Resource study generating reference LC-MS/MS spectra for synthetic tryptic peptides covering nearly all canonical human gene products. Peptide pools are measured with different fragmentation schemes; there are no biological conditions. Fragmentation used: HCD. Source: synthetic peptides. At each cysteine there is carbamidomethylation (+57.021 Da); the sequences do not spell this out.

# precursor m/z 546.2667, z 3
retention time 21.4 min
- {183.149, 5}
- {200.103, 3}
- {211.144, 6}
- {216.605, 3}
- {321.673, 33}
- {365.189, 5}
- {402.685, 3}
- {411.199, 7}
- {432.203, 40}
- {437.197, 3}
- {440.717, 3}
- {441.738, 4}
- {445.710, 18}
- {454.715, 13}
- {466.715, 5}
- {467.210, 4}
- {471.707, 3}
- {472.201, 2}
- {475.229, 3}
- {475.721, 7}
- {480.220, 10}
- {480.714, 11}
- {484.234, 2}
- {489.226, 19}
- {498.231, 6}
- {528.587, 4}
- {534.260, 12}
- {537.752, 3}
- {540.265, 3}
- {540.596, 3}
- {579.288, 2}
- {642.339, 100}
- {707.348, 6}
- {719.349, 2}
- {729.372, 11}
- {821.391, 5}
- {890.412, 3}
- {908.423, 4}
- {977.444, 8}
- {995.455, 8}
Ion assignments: y_3+ = 432.203 | y_3++ = 216.605 | y_5+ = 642.339 | y_5++ = 321.673 | y_6+ = 729.372 | y_6++ = 365.189 | y_12++ = 719.349 | b_2+ = 200.103 | b_5+ = 579.288 | b_6+ = 707.348 | b_7+ = 821.391 | b_7++ = 411.199 | b_8+ = 908.423 | b_8++ = 454.715 | b_9+ = 995.455 | b_9++ = 498.231 | b_7-NH3++ = 402.685 | b_8-H2O+ = 890.412 | b_8-H2O++ = 445.710 | b_9-H2O+ = 977.444 | b_9-H2O++ = 489.226 | b_10-H2O++ = 537.752 | precursor-H2O+++ = 540.265 | precursor-NH3+++ = 540.596 | int PL-CO = 183.149 | int PL = 211.144
Best candidate: AQEHLQNSSPLPCR [0.99]
PTMs: only the fixed ones
Matched intensity: 81%
Bond coverage: 7 of 13
Measured neutral mass: 1635.778 Da